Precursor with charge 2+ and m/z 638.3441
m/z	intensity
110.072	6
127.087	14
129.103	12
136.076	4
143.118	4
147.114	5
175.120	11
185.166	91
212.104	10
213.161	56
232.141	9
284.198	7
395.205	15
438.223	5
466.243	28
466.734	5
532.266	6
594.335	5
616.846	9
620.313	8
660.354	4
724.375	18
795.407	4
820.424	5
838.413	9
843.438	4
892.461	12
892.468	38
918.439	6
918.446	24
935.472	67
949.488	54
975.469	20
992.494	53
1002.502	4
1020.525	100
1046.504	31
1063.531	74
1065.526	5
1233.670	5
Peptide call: LVAGPNSK[Carbamyl]AYGR (85%)
Mods: carbamylation on K8; Molecular formula: C55H90N18O17; Monoisotopic mass: 1274.6731 Da; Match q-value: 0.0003; Neutral mass: 1274.674 Da; Order not shown by the fragments: L1-V2, S7-K8
What each peak is: immonium Y (136.08), y(1) (175.12), a(2) (185.17), PN internal (212.10), b(2) (213.16), y(2) (232.14), b(3) (284.20), y(3) (395.21), y(4) (466.24), y(10) 2+ (532.27), y(5)-NH3 (620.31), y(6) (724.38), y(7) (838.41), y(8)-NH3 (918.45), y(8) (935.47), y(9)-NH3 (975.47), y(9) (992.49), y(10)-NH3 (1046.50), y(10) (1063.53)

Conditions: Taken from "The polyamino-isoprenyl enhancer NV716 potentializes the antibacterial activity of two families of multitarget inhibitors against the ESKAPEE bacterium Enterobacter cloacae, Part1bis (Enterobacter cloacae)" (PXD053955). The biological material was derived from Enterobacter cloacae. Digestion: trypsin. The instrument was Q Exactive Plus. Multiply charged fragments may be listed at their singly charged m/z, since the data were charge-deconvoluted.